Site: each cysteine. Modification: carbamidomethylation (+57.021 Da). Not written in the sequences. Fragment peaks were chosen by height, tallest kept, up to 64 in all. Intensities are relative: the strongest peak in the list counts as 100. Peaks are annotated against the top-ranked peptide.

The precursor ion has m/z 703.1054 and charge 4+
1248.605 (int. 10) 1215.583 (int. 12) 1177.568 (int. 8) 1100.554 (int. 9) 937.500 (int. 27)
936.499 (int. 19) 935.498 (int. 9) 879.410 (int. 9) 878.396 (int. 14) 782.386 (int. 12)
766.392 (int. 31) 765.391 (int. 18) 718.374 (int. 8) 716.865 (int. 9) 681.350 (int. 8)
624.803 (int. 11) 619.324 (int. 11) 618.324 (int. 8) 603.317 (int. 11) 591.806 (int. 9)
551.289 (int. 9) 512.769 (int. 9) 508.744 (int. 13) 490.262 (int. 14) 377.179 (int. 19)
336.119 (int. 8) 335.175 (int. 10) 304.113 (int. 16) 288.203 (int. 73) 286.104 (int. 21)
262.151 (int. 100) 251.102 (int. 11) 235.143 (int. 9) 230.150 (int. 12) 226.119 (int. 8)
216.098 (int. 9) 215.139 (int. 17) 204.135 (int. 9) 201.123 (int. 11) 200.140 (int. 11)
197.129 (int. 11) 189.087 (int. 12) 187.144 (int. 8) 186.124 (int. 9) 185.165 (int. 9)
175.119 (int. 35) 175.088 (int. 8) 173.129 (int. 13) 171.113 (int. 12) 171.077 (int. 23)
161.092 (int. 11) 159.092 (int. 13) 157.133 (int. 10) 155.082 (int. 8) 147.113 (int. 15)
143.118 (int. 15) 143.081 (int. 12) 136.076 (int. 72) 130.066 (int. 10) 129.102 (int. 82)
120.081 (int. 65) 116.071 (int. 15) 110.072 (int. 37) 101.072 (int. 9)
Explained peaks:
110.072 → Imm-H
175.119 → y1
215.139 → a2
288.203 → y2
490.262 → y4
508.744 → b9-18^2
619.324 → b5-18
624.803 → y11^2
681.350 → y12^2
716.865 → y13^2
718.374 → y6
782.386 → y14^2
878.396 → y7
1177.568 → y10
1248.605 → y11
Hits:
* ELKEHGPENIVMAIAGNKCDLSDIR, probability 90%
Modified residues: only the fixed ones
Molecular formula: C118H197N35O40S2
Calculated monoisotopic mass: 2808.3898 Da
Intensity explained: 24%
Bonds covered: 10 of 24
Neutral mass: 2808.392 Da
Residues whose order the peaks leave open: E1-V11, G16-K18, D20-L21, S22-D23

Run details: The sample comes from Homo sapiens. Sample conditions: material: peripheral blood mononuclear cells; treatment: untreated control; extract: cytoplasmic proteins; method: LC-MS/MS, Q Exactive. The proteins underwent trypsin digestion. The technique used to fragment the peptides was HCD.